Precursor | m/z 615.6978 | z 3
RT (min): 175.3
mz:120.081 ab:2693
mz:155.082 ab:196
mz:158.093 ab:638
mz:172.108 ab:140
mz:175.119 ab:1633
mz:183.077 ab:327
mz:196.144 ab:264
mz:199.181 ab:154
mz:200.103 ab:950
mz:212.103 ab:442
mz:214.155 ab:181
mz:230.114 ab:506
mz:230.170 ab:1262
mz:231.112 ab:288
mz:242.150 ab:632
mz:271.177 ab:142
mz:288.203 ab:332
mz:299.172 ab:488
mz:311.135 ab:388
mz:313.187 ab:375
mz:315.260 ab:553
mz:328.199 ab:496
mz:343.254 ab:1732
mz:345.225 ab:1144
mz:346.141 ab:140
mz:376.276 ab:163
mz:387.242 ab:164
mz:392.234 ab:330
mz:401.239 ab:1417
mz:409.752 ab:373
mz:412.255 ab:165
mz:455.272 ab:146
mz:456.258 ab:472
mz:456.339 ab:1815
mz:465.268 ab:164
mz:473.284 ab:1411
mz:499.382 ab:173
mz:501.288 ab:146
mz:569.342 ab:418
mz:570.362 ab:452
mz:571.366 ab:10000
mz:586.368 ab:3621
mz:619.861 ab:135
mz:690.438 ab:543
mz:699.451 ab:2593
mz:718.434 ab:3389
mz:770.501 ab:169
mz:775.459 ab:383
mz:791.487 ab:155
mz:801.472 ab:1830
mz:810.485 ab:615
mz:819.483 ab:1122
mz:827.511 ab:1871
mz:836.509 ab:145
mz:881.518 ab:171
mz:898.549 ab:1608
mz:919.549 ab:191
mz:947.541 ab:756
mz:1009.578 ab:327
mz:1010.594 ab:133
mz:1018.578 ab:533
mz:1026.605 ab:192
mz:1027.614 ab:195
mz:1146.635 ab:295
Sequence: (tmt)-LLDFTQAQILQGLR
Assignment confidence: 99%
Explained intensity: 89%; Bond coverage: 13 of 13; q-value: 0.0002; From protein: NBAS subunit of NRZ tethering complex (NBAS, A2RRP1); Taxon: Homo sapiens; Observed mass: 1844.072 Da; Order not shown by the fragments: none
Labelled peaks: 175.119: y1 | 288.203: y2 | 345.225: y3 | 473.284: y4 | 586.368: y5 | 699.451: y6 | 827.511: y7 | 898.549: y8 | 1026.605: y9 | 343.254: b1 | 456.339: b2 | 571.366: b3 | 718.434: b4 | 819.483: b5 | 947.541: b6 | 1018.578: b7 | 1146.635: b8 | 158.093: y1-NH3 | 271.177: y2-NH3 | 328.199: y3-NH3 | 455.272: y4-H2O | 456.258: y4-NH3 | 569.342: y5-NH3 | 810.485: y7-NH3 | 881.518: y8-NH3 | 1009.578: y9-NH3 | 801.472: b5-H2O | 315.260: a1 | 690.438: a4 | 791.487: a5 | 919.549: a6 | 172.108: QA-CO internal | 200.103: QA internal | 212.103: TQ-H2O internal | 214.155: QI-CO internal | 230.114: TQ internal | 242.150: QI internal | 299.172: LQG internal | 313.187: AQI internal | 412.255: ILQG internal | 120.081: imm. F | 230.170: intact tag | 1027.614: y9 M+1

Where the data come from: Organism of origin: Homo sapiens. Sample conditions: material: lung tissue; clinical group: never-smoker lung adenocarcinoma without EGFR or ALK alteration; extract: tryptic peptides, high-pH reversed-phase fraction, global proteome; fraction: 1. The protein sample was treated with trypsin for digestion. Fragment spectra were generated by HCD and measured on Q Exactive.